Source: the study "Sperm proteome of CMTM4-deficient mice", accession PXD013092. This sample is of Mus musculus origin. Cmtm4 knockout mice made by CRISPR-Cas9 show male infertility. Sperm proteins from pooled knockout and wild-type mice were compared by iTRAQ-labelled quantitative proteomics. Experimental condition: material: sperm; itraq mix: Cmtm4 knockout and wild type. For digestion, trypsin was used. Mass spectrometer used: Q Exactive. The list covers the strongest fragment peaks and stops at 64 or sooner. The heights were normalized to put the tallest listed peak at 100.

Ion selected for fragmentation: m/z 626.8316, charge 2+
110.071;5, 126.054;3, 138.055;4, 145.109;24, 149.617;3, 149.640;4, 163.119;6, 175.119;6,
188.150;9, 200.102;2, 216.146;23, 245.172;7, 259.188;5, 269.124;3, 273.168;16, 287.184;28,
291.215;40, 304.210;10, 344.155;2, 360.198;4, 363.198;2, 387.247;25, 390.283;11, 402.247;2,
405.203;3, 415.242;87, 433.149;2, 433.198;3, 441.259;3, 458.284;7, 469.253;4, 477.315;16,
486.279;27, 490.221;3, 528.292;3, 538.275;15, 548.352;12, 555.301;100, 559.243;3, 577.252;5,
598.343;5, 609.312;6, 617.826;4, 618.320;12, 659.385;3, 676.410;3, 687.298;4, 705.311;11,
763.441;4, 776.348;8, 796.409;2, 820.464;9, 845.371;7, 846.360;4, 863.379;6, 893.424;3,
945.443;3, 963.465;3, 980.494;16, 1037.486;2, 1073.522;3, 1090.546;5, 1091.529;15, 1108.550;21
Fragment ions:
291.215 y1 +K[iTRAQ4plex]
390.283 y2 +V
477.315 y3 +S
548.352 y4 +A
676.410 y5 +Q
763.441 y6 +S
820.464 y7 +G
980.494 y8 +C[Carbamidomethyl]
273.168 b1 +[iTRAQ4plex]-Q
433.198 b2 +C[Carbamidomethyl]
490.221 b3 +G
577.252 b4 +S
705.311 b5 +Q
776.348 b6 +A
863.379 b7 +S
659.385 y5-NH3
963.465 y8-NH3
559.243 b4-H2O
687.298 b5-H2O
845.371 b7-H2O
846.360 b7-NH3
245.172 a1
405.203 a2
617.826 precursor-H2O++
618.320 precursor-NH3++
344.155 internal GSQA
433.149 internal C[Carbamidomethyl]GSQ
145.109 intact tag
Best match: [iTRAQ4plex]-QC[Carbamidomethyl]GSQASVK[iTRAQ4plex]
Match confidence: 99%
Lower-ranked matches: nothing close
Mods: an iTRAQ 4-plex tag on the N-terminus, carbamidomethylation on C2 and an iTRAQ 4-plex tag on K9
Chemical formula: C45[13C]6H89N15[15N]2O17S
Matched intensity: 35%
Cleavages seen: 8 of 8
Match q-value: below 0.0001
Neutral mass: 1251.649 Da